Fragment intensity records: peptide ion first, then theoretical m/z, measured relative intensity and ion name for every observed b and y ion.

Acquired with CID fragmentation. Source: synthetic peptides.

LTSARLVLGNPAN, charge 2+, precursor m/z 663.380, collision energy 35
301.151(45) [y3]  302.171(4) [b3]  415.194(9) [y4]
472.215(42) [y5]  513.309(4) [b10^2]  529.309(3) [b5]
556.315(21) [y11^2]  561.835(17) [b11^2]  585.299(42) [y6]
597.354(100) [b12^2]  606.838(6) [y12^2]  642.393(8) [b6]
684.367(4) [y7]  741.462(50) [b7]  797.452(6) [y8]
854.546(93) [b8]  911.567(15) [b9]  953.553(2) [y9]
1025.610(83) [b10]  1111.622(4) [y11]  1122.663(2) [b11]
1193.700(2) [b12]

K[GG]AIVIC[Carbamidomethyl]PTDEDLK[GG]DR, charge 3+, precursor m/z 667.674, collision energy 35
266.646(1) [y3^2]  290.146(12) [y2]  314.182(15) [b2]
320.213(2) [b5^2]  323.188(4) [y4^2]  400.228(5) [b6^2]
427.266(29) [b3]  445.222(3) [y6^2]  499.279(5) [b8^2]
502.736(6) [y7^2]  526.335(21) [b4]  532.284(29) [y3]
553.260(5) [y8^2]  556.792(6) [b9^2]  601.786(100) [y9^2]
621.313(7) [b10^2]  639.419(73) [b5]  645.368(21) [y4]
678.827(3) [b11^2]  681.801(36) [y10^2]  735.369(3) [b12^2]
738.343(18) [y11^2]  760.395(27) [y5]  787.878(19) [y12^2]
799.449(86) [b6]  844.420(42) [y13^2]  856.438(15) [b13^2]
879.938(3) [y14^2]  889.437(18) [y6]  896.502(1) [b7]
913.951(6) [b14^2]  997.550(3) [b8]  1004.464(24) [y7]
1105.512(6) [y8]  1112.577(4) [b9]  1202.565(29) [y9]
1356.646(2) [b11]  1362.595(2) [y10]

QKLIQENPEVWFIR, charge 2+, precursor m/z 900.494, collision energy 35
370.245(6) [b3]  435.271(19) [y3]  483.329(6) [b4]
621.351(56) [y4]  720.419(19) [y5]  740.430(6) [b6]
836.464(19) [y13^2]  849.462(6) [y6]  854.473(19) [b7]
946.515(100) [y7]  1060.557(69) [y8]  1179.637(12) [b10]
1189.600(50) [y9]  1317.659(69) [y10]  1365.716(6) [b11]
1430.743(31) [y11]  1543.827(25) [y12]

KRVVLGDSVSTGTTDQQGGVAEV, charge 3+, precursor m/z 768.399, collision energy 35
247.129(2) [y2]  318.166(3) [y3]  384.740(3) [b7^2]
428.256(2) [b8^2]  474.256(1) [y5]  477.790(13) [b9^2]
483.340(2) [b4]  521.306(5) [b10^2]  531.277(3) [y6]
571.830(8) [b11^2]  596.424(4) [b5]  600.341(4) [b12^2]
650.865(16) [b13^2]  653.446(8) [b6]  659.336(4) [y7]
701.388(9) [b14^2]  758.902(11) [b15^2]  787.394(3) [y8]
822.931(9) [b16^2]  886.961(22) [b17^2]  902.421(2) [y9]
915.471(7) [b18^2]  943.982(20) [b19^2]  954.573(1) [b9]
993.516(100) [b20^2]  1003.469(3) [y10]  1029.035(90) [b21^2]
1093.556(80) [b22^2]  1161.538(3) [y12]  1262.586(2) [y13]
1349.618(4) [y14]